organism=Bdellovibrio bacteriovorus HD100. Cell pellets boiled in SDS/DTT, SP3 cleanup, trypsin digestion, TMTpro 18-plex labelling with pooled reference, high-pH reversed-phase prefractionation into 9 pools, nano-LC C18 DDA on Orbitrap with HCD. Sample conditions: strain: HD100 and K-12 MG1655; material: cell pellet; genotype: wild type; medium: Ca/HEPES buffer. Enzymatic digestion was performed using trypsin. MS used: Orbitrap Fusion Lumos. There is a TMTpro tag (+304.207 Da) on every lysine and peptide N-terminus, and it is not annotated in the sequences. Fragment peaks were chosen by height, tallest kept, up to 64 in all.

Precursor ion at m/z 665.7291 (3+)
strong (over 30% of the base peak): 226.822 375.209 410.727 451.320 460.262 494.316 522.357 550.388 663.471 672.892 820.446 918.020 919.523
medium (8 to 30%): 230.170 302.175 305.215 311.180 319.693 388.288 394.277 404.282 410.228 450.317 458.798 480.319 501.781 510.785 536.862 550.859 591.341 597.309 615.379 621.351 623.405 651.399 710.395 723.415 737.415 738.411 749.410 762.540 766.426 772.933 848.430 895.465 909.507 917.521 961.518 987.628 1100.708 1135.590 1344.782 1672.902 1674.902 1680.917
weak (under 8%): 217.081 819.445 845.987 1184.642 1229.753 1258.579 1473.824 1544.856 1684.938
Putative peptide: RQLLTALEDEAK, near certain
Modified residues: only the fixed ones; Mass error: -0.1 ppm; Share of listed intensity explained: 33%; Bonds covered: 7 of 11; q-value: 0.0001; Measured neutral mass: 1994.165 Da; Stretches of unproven order: R1-T5
Labelled peaks: 305.215 is cleaved tag | 451.320 is y1 | 458.798 is b5++ | 494.316 is b6++ | 522.357 is y2 | 550.859 is b7++ | 615.379 is b8++ | 651.399 is y3 | 672.892 is b9++ | 737.415 is b10++ | 766.426 is y4 | 772.933 is b11++ | 895.465 is y5 | 987.628 is b6 | 1100.708 is b7 | 1229.753 is b8 | 1344.782 is b9 | 1473.824 is b10 | 1544.856 is b11